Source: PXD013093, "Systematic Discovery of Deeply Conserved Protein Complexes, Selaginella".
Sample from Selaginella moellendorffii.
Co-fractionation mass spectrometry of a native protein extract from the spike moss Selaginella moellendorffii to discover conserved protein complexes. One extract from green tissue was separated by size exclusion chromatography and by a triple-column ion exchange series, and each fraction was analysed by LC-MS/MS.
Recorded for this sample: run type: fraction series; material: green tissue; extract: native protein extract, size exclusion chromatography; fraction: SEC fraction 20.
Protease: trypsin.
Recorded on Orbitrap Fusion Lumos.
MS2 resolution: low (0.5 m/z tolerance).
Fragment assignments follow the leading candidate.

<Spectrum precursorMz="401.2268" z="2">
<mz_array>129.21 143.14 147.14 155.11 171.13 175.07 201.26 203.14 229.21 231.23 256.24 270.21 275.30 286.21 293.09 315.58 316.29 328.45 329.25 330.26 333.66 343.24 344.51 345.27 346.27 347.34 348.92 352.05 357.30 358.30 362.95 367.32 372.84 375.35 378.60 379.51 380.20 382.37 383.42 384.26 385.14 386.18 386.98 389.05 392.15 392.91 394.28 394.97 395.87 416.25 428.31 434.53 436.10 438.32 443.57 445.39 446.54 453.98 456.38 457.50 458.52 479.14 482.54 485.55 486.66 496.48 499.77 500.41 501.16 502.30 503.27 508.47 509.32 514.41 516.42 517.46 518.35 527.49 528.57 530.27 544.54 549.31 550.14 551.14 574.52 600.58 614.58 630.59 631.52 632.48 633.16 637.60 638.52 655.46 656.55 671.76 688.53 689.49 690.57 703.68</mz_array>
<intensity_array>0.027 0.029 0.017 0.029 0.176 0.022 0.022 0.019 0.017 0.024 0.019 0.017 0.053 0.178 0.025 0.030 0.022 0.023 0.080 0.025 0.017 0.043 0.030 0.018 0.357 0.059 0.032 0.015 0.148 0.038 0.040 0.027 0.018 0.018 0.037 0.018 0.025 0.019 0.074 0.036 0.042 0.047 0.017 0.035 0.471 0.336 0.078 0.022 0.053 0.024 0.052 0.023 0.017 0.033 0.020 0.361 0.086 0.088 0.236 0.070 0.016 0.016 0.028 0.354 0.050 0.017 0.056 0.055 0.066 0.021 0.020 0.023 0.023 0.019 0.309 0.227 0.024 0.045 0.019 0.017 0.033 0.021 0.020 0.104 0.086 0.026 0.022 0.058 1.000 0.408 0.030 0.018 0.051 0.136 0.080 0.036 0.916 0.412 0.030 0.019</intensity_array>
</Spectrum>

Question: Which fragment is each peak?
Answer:
mz,ion
275.30,y2 +QK
346.27,y3 +A
445.39,y4 +V
516.42,y5 +A
631.52,y6 +D
688.53,y7 +G
171.13,b2 +LG
286.21,b3 +D
357.30,b4 +A
456.38,b5 +V
655.46,b7 +AQ
129.21,y1-H2O
438.32,b5-H2O
392.15,precursor-H2O^2
358.30,b4+i
446.54,y4+i
457.50,b5+i
632.48,y6+i
689.49,y7+i

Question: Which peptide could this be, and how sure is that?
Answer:
1. LGDAVAQK (firm)